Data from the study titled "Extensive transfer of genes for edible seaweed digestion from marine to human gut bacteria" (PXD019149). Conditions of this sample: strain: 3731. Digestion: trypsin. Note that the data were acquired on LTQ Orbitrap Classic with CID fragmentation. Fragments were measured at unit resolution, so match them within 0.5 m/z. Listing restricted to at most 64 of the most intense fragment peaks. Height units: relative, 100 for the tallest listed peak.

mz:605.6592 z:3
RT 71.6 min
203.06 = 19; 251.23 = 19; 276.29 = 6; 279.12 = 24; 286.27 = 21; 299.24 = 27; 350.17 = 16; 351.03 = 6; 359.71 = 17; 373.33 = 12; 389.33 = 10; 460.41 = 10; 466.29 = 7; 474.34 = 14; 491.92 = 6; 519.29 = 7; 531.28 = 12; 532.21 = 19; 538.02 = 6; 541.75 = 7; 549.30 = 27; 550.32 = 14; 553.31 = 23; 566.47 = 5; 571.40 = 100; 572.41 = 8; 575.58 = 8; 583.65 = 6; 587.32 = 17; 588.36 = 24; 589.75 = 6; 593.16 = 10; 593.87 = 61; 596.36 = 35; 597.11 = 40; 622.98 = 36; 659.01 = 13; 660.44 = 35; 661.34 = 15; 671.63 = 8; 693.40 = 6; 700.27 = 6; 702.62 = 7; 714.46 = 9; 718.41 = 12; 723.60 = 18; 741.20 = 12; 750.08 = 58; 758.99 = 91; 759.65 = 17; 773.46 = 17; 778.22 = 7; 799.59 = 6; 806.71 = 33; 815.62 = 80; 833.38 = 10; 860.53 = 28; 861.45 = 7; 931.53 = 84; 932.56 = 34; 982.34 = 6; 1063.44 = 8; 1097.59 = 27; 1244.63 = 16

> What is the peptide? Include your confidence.
NAIAELEKLDFPTPTR
Match probability: 99%

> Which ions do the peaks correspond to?
276.29 -> y2; 286.27 -> y5++; 299.24 -> b3; 359.71 -> y6++; 373.33 -> y3; 474.34 -> y4; 491.92 -> b9++; 538.02 -> y9++; 549.30 -> b10++; 553.31 -> y5-H2O; 571.40 -> y5; 572.41 -> y5 isotope; 622.98 -> b11++; 659.01 -> y11++; 671.63 -> b12++; 714.46 -> y12-H2O++; 718.41 -> y6; 723.60 -> y12++; 750.08 -> y13-H2O++; 758.99 -> y13++; 806.71 -> y14-H2O++; 815.62 -> y14++; 833.38 -> y7; 1097.59 -> b10; 1244.63 -> b11

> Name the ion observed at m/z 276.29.
Identity of m/z 276.29: y2 - the last 2 residues (TR), charge 1+.

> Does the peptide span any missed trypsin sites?
The missed-cleavage count is 1, with no cut after K8.